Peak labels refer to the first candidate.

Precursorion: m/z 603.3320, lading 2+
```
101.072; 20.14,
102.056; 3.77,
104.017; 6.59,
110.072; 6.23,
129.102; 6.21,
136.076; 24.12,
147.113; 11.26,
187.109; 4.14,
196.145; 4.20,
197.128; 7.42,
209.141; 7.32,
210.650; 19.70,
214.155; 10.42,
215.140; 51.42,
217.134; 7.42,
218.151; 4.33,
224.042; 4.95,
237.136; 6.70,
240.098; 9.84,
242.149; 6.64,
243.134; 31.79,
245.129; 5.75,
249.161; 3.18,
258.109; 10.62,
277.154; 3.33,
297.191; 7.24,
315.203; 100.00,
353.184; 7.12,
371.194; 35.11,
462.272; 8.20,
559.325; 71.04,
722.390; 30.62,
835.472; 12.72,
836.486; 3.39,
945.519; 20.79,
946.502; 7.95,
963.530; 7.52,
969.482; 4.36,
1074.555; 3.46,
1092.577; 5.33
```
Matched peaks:
147.113  y1 +K
218.151  y2 +A
315.203  y3 +P
462.272  y4 +F
559.325  y5 +P
722.390  y6 +Y
835.472  y7 +L
963.530  y8 +Q
1092.577  y9 +E
243.134  b2 +IE
371.194  b3 +Q
129.102  y1-H2O
297.191  y3-H2O
946.502  y8-NH3
1074.555  y9-H2O
353.184  b3-H2O
215.140  a2
214.155  internal QL-CO
217.134  internal PF-CO
240.098  internal EQ-H2O
242.149  internal QL
245.129  internal PF
249.161  internal LY-CO
258.109  internal EQ
277.154  internal LY
101.072  imm Q
102.056  imm E
136.076  imm Y
Possible identities:
* IEQLYPFPAK (prob. 99%)
PTMs: none
Precursor error: +0.2 ppm
Cleavages seen: 9 of 9
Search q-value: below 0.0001
Protein match: 2-oxoglutarate dehydrogenase E1 component (odhA, P23129)
Location: 855-864

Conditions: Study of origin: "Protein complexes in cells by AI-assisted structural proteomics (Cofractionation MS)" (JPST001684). The sample originates from Bacillus subtilis subsp. subtilis str. 168. Sample details: strain: 168. The peptides come from proteins digested with trypsin. Instrument of acquisition: Q Exactive.